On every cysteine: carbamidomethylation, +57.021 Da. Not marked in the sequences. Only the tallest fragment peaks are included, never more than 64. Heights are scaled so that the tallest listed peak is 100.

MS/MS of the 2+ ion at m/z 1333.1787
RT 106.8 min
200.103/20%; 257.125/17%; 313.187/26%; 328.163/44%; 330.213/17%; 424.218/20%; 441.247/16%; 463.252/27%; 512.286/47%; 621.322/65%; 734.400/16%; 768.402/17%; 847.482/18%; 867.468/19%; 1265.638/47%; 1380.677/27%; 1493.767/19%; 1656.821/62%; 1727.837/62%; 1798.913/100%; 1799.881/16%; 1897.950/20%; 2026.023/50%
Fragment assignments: 463.25 y(5) | 621.32 y(7) | 734.40 y(8) | 847.48 y(9) | 1265.64 y(13) | 1380.68 y(14) | 1493.77 y(15) | 1656.82 y(16) | 1727.84 y(17) | 1798.91 y(18) | 1897.95 y(19) | 2026.02 y(21) | 313.19 b(3) | 441.25 b(4) | 512.29 b(5) | 768.40 b(8) | 867.47 b(9) | 424.22 b(4)-NH3 | 200.10 internal AQ | 257.13 internal QQ | 328.16 internal AQQ
Match: LAQQAQGAVAAYLDGETMLLSATSAGK
How sure: confident
Other possibilities: nothing close
Monoisotopic mass: 2664.3429 Da; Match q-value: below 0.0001; Protein match: Polyribonucleotide nucleotidyltransferase (pnp, A0AAJ5SH08); Residues: 30-56; Residues whose order the peaks leave open: L1-Q3, G7-A8, G15-M18, S21-A22, T23-K27

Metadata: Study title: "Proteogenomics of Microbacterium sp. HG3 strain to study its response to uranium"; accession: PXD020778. The sample material stems from Microbacterium sp. Protease: trypsin. Tandem mass spectra were obtained on Q Exactive HF.